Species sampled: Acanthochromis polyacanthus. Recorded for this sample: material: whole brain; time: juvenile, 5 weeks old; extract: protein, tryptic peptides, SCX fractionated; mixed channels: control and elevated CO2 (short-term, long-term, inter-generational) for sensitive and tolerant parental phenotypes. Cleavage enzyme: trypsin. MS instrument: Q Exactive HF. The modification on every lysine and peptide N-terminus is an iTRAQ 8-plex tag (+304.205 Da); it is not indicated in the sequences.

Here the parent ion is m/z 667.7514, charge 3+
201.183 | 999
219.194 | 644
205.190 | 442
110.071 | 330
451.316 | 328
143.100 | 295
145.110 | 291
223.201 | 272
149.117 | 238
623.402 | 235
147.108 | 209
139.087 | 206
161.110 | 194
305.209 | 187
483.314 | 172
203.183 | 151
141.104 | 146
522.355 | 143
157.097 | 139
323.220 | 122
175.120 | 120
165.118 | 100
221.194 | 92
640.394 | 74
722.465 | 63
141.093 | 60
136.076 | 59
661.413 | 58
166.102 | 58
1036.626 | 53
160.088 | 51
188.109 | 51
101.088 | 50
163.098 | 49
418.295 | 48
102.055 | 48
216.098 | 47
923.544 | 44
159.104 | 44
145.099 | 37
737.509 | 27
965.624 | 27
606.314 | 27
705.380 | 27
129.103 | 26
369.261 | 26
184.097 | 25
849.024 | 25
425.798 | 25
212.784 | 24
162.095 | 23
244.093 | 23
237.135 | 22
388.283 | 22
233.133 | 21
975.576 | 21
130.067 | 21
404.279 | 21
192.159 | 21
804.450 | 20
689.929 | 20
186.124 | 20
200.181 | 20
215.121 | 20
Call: KLDLSNVTAK, probability 99%
Modifications: only the fixed ones | Chemical formula: C68[13C]21H157N22[15N]3O25 | Calculated mass: 2000.2398 Da | Share of listed intensity explained: 16% | Bonds covered: 8 of 9 | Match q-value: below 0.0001
Fragment matches:
mz,ion
451.32,y1 +K
522.36,y2 +A
623.40,y3 +T
722.47,y4 +V
923.54,y6 +SN
1036.63,y7 +L
737.51,b1 +K
369.26,b1++
425.80,b2++ +L
965.62,b3 +D
483.31,b3++
640.39,b6++ +LSN
689.93,b7++ +V